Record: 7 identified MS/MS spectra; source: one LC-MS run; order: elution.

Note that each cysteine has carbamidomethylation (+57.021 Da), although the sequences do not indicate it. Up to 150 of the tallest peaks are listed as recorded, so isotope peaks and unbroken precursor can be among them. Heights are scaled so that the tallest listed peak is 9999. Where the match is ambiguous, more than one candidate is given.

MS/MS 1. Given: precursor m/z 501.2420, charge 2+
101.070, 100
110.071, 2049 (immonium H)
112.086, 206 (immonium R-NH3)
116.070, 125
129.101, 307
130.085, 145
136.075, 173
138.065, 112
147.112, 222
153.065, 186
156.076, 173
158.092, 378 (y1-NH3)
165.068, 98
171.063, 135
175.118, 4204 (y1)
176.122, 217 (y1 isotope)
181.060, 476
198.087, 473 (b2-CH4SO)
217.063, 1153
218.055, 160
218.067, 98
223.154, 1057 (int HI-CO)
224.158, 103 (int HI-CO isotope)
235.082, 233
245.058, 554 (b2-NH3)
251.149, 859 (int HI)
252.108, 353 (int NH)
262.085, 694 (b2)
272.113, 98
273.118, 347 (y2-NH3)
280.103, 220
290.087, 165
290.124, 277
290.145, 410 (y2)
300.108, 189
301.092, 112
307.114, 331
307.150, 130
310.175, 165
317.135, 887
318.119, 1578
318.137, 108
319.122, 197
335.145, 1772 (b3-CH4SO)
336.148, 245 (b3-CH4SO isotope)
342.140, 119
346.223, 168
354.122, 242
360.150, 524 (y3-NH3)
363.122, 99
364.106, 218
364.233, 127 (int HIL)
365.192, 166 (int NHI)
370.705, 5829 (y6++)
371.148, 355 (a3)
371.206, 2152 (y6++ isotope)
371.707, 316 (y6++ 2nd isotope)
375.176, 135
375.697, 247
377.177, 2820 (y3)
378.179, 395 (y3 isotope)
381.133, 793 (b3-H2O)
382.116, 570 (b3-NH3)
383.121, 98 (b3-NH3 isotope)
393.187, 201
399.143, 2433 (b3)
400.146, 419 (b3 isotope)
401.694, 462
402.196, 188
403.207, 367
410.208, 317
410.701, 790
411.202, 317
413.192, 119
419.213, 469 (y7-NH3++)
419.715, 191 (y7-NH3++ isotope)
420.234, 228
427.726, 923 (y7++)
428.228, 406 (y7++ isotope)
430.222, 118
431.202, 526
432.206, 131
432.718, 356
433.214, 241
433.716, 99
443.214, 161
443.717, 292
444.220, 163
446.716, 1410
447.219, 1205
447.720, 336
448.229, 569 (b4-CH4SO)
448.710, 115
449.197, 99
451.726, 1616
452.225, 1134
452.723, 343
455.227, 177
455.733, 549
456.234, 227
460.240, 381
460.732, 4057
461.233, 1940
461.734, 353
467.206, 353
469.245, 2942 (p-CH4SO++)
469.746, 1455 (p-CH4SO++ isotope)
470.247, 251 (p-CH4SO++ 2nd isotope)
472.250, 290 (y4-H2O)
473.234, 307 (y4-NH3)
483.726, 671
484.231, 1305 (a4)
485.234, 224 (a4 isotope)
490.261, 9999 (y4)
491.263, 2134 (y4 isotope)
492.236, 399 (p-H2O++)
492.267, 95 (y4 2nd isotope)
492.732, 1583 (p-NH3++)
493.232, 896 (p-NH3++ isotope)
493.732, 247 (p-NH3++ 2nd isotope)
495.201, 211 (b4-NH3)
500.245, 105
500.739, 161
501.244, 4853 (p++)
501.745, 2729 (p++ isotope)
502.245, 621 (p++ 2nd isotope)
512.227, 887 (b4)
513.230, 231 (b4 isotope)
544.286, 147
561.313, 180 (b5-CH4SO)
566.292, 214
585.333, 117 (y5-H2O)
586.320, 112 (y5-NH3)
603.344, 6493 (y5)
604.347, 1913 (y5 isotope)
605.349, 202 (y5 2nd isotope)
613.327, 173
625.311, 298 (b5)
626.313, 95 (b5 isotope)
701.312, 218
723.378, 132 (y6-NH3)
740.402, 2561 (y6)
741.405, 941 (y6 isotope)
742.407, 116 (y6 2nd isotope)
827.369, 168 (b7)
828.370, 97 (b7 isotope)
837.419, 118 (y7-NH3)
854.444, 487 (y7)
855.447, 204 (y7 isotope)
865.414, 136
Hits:
1) M[Oxidation]NHILSDR - firm, 99%

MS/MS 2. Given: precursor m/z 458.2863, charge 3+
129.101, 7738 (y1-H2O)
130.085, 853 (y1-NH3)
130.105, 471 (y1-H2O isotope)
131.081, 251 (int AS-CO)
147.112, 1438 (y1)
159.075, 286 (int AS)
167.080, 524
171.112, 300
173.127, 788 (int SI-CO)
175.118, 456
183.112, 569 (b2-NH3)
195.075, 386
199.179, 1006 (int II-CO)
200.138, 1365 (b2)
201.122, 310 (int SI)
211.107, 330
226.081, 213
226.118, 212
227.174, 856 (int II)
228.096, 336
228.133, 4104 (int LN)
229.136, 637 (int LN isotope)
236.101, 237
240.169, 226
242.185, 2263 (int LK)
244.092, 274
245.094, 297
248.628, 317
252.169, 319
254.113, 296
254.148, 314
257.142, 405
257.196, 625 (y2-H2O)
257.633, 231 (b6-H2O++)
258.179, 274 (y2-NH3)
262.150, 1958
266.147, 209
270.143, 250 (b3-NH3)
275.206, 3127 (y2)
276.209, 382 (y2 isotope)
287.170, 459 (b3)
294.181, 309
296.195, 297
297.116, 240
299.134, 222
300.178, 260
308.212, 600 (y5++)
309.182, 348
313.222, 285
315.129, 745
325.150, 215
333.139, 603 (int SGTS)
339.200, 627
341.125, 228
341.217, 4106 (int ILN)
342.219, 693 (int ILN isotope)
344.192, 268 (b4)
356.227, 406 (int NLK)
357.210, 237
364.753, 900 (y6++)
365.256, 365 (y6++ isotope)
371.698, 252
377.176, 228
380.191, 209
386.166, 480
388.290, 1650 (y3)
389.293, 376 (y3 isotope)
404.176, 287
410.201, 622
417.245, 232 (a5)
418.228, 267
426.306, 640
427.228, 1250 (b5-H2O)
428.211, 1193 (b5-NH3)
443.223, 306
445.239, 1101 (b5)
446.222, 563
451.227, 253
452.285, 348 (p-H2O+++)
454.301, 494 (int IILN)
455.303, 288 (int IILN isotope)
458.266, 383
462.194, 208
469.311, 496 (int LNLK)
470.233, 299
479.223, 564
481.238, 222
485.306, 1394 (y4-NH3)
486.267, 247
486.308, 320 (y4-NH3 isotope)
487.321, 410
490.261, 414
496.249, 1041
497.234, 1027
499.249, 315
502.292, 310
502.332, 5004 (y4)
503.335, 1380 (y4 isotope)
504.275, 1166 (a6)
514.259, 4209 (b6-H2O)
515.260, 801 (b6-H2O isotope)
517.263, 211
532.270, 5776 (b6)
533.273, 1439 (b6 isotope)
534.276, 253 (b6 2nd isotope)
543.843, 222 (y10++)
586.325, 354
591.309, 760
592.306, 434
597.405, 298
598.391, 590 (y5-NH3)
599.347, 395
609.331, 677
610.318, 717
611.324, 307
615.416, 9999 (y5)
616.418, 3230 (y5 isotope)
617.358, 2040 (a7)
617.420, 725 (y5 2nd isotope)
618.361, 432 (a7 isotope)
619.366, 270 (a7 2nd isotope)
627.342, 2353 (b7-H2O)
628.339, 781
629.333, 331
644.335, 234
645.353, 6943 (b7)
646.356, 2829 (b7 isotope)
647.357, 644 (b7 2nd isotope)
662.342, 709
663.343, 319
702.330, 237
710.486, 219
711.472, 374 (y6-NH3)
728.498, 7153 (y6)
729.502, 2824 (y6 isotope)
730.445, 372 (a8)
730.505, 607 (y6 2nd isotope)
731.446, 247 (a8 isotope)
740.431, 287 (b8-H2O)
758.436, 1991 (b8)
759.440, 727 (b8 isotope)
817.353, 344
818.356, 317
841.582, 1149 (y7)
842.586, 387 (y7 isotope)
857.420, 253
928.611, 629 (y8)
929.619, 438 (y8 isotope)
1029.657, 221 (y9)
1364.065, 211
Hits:
1) KASGTSIILNLKK - firm, 99%

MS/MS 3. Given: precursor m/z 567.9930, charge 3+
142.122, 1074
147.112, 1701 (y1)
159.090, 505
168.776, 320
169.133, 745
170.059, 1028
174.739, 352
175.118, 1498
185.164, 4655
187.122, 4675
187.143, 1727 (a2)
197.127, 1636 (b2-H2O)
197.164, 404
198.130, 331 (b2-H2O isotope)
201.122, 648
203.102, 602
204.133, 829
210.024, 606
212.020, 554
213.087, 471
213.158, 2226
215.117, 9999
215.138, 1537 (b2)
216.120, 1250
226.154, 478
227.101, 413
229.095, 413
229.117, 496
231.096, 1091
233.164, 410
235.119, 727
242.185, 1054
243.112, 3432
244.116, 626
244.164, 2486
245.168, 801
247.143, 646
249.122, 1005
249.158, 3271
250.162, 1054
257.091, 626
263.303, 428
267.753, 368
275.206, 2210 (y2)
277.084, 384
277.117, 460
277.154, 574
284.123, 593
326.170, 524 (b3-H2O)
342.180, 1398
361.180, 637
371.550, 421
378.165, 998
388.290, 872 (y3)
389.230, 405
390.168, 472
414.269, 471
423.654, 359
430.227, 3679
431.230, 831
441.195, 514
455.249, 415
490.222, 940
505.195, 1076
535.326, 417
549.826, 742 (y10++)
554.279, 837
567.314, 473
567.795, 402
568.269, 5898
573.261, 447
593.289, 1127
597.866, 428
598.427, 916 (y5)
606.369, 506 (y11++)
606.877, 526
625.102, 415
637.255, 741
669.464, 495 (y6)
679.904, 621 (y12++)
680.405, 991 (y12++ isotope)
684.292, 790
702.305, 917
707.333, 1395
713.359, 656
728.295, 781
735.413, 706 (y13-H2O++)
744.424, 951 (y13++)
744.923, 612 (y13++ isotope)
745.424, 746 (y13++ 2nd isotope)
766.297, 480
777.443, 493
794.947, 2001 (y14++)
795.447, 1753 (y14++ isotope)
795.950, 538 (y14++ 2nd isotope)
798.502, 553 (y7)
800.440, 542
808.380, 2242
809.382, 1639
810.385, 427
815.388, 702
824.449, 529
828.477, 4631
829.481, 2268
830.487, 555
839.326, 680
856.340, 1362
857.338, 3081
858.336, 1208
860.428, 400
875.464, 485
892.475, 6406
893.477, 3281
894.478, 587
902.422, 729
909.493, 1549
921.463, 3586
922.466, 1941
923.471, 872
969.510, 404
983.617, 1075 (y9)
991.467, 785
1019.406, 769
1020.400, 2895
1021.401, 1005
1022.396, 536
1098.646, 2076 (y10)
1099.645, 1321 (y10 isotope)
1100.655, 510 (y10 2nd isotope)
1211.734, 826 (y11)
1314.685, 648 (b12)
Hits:
1) ITEFLDGKEAPIIKK - firm, 99%
Likely also present: LVITNYPEGK (2+), giving 204.133 is y2, 213.158 is b2, 430.227 is y4, 593.289 is y5, 707.333 is y6, 808.380 is y7, 921.463 is y8

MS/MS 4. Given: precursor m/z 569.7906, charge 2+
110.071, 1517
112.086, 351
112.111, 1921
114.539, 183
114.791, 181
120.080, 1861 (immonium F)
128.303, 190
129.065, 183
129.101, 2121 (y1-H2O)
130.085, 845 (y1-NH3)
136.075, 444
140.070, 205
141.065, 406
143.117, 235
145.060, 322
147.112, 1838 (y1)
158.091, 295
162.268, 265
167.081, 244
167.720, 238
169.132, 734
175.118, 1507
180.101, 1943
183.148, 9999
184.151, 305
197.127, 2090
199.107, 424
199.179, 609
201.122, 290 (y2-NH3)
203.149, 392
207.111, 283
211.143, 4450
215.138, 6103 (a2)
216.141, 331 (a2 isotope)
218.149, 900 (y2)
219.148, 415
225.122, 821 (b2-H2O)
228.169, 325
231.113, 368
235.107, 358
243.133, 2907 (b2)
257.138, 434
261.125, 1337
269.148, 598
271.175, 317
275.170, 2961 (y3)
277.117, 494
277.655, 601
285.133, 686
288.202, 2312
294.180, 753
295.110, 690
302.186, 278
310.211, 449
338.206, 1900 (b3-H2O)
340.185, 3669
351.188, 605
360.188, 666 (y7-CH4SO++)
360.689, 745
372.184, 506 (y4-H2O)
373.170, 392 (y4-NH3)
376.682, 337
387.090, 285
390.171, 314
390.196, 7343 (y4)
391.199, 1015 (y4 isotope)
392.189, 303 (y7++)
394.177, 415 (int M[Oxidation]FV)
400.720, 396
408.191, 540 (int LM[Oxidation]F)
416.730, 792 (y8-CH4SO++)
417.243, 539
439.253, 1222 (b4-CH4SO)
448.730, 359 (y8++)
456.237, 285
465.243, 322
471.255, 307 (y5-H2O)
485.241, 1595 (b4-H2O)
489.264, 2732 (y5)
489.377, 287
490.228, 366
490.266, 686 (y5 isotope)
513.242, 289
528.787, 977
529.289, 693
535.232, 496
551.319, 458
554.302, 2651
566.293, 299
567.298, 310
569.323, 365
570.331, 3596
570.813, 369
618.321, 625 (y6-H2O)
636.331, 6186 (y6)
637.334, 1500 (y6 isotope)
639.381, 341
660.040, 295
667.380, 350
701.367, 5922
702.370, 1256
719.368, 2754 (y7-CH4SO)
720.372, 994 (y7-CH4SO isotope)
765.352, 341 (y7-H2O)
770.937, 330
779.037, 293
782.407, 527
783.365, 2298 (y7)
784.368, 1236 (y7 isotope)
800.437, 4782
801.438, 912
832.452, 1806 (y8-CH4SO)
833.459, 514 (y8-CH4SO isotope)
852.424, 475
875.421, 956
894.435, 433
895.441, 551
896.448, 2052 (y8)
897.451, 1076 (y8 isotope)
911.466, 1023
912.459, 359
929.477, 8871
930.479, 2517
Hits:
1) ELLM[Oxidation]FVDGAK - firm, 99%

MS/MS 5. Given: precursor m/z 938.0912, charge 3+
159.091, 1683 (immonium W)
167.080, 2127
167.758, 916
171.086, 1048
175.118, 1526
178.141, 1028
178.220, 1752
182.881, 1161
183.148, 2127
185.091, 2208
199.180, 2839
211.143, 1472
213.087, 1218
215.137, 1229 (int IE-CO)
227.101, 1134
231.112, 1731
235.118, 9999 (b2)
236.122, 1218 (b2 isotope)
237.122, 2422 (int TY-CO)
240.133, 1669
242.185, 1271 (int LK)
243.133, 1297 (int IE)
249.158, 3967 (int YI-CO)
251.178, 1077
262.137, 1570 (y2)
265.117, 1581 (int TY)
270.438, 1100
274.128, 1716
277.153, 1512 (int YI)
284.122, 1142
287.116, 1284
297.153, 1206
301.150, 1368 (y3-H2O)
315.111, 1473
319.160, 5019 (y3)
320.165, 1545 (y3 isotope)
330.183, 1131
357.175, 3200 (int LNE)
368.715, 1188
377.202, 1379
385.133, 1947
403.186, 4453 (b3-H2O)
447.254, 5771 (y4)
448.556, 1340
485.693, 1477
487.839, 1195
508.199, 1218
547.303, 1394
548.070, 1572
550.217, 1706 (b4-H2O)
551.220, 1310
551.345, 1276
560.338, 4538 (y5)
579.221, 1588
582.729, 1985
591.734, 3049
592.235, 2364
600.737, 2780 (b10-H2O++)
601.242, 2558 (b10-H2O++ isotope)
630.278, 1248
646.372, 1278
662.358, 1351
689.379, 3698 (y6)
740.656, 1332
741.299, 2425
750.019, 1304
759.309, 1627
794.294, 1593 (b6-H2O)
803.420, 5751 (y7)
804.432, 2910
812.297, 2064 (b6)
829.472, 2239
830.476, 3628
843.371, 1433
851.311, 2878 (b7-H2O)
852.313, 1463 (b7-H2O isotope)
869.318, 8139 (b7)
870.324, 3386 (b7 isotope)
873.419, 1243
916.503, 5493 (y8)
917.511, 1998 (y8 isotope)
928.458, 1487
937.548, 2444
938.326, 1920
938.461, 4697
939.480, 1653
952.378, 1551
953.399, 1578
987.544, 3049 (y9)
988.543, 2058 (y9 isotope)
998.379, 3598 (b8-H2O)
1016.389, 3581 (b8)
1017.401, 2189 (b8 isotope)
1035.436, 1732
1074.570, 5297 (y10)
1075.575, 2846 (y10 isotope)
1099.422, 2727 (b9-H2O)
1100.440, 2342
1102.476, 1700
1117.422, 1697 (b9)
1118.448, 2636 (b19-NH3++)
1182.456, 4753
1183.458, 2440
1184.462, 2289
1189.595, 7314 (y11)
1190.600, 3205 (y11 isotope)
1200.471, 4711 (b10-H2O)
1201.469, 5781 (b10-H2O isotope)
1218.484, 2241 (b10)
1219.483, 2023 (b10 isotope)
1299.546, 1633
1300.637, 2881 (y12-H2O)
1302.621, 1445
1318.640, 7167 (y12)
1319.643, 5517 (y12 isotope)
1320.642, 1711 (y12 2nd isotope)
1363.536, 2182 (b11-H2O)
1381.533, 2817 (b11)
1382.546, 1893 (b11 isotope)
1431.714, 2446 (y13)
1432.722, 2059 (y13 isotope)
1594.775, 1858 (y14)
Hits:
1) HPWM[Oxidation]DEGFTTYIEDSALNELKGDK - firm, 99%

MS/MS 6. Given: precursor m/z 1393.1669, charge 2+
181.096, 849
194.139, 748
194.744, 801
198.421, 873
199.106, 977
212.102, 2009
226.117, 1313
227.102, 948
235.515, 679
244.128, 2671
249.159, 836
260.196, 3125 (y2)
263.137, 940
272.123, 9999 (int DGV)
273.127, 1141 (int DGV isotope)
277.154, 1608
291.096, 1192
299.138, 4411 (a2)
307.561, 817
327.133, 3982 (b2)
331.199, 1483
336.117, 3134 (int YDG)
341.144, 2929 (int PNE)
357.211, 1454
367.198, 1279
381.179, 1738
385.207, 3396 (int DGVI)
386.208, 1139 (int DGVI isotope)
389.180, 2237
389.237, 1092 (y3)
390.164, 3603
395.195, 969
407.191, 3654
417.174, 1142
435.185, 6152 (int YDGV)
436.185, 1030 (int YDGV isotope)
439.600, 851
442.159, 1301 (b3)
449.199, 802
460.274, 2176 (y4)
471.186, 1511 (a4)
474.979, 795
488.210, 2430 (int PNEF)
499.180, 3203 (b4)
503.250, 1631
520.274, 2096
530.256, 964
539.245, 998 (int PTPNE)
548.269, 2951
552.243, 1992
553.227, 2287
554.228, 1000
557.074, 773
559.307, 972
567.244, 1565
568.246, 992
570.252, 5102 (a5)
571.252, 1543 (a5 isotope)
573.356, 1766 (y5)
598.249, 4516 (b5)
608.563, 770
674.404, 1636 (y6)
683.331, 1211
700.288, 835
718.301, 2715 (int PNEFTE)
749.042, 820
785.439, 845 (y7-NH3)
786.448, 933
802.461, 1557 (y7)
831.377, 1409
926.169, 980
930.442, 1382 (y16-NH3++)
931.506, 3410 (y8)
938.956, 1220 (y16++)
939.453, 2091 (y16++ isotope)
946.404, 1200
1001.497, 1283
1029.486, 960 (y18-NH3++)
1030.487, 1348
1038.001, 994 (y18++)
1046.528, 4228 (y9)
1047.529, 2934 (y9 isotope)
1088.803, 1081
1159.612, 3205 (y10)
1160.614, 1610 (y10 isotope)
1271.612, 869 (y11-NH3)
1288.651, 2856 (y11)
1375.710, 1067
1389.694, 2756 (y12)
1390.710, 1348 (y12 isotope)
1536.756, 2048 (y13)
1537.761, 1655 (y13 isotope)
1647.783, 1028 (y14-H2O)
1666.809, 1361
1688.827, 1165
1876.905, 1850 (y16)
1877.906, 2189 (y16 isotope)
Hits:
1) YYDGVIPTPNEFTEIDEQTLAELK - firm, 99%

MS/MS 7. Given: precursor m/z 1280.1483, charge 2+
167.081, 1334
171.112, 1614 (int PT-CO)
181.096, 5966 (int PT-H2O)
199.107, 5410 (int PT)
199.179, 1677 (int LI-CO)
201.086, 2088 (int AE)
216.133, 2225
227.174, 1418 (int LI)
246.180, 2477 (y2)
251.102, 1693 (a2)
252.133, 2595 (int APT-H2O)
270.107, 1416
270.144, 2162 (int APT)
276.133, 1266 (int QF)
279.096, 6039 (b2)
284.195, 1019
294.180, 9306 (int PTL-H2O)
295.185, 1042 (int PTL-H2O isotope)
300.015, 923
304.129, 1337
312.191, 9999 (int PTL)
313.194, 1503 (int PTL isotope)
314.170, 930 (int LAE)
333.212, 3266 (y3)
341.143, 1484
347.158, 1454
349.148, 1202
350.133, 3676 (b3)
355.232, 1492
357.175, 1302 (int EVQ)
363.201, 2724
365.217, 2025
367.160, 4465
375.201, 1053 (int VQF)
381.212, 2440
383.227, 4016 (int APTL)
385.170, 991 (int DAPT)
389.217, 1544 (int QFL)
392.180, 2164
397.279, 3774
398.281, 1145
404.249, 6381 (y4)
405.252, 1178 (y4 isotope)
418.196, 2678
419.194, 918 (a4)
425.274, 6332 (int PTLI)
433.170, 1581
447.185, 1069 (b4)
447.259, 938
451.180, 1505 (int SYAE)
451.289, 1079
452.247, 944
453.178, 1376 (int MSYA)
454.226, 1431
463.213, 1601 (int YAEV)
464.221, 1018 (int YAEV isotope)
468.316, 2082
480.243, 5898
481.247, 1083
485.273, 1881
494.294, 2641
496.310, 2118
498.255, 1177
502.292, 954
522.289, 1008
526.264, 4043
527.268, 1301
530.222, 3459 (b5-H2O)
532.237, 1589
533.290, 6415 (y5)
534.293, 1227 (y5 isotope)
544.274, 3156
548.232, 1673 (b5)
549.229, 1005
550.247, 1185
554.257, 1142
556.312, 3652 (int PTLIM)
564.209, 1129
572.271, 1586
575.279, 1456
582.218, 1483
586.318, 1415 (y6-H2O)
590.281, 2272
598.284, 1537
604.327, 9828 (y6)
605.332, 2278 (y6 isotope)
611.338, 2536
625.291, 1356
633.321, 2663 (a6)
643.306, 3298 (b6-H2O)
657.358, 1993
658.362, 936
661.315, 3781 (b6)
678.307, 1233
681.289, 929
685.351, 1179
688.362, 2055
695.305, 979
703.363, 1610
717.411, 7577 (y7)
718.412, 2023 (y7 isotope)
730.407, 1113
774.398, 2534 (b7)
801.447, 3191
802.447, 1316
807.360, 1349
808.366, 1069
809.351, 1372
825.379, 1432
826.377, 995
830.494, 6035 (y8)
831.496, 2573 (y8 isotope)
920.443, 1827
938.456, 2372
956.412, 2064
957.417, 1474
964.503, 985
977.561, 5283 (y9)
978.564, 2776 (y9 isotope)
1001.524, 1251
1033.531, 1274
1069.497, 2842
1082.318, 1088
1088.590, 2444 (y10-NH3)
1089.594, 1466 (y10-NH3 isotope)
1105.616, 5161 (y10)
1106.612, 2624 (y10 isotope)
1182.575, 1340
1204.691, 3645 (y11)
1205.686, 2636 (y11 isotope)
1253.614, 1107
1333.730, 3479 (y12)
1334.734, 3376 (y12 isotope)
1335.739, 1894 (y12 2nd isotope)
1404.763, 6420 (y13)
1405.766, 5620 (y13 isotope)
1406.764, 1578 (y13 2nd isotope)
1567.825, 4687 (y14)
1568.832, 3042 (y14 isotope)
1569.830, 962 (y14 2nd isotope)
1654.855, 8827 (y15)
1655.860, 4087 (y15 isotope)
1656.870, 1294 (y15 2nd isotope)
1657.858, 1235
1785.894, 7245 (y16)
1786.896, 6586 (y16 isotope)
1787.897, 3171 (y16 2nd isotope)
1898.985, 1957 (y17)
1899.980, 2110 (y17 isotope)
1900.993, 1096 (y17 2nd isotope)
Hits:
1) YDAPTLIMSYAEVQFLLAEASVK - firm, 99%

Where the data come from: Taxon: Flavobacterium johnsoniae UW101. Recorded for this sample: strain: UW101; material: soluble fraction; extract: SDS-PAGE gel bands, trypsin digest. The digest was prepared with trypsin. The peptides were measured on Orbitrap Fusion Lumos.